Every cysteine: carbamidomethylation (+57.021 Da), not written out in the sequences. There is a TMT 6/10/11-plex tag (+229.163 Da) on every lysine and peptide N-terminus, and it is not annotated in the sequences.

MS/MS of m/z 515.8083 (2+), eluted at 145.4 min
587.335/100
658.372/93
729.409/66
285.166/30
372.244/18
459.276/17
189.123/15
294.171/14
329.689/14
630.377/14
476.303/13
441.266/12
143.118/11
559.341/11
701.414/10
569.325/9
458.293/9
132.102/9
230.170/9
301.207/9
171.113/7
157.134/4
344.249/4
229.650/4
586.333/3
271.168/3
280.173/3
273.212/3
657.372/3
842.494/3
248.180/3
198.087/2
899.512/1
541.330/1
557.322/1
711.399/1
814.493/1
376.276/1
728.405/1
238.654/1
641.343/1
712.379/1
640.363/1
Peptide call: AASQAALGL
Confidence: 0.99
Other candidates: none
PTMs: only the fixed ones | Chemical formula: C42[13C]4H80N11[15N]O14 | Calculated monoisotopic mass: 1029.6021 Da | Error: -0.1 ppm | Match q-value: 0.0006 | Taxon: Homo sapiens | Cleavage: one end was not made by the enzyme | Order not fixed by the main ion series: none
Annotated peaks: 132.102 is y1; 189.123 is y2; 301.207 is b1; 372.244 is b2; 459.276 is b3; 587.335 is b4; 658.372 is b5; 729.409 is b6; 842.494 is b7; 899.512 is b8; 171.113 is y2-H2O; 441.266 is b3-H2O; 569.325 is b4-H2O; 640.363 is b5-H2O; 641.343 is b5-NH3; 711.399 is b6-H2O; 712.379 is b6-NH3; 273.212 is a1; 344.249 is a2; 559.341 is a4; 630.377 is a5; 701.414 is a6; 814.493 is a7; 230.170 is whole tag

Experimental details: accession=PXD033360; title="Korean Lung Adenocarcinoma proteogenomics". In terms of species, the sample is from Homo sapiens. Sample conditions: material: lung tissue; clinical group: never-smoker lung adenocarcinoma without EGFR or ALK alteration; extract: tryptic peptides, high-pH reversed-phase fraction, global proteome; fraction: 16. The proteins underwent trypsin digestion. Data were collected with HCD fragmentation on Q Exactive.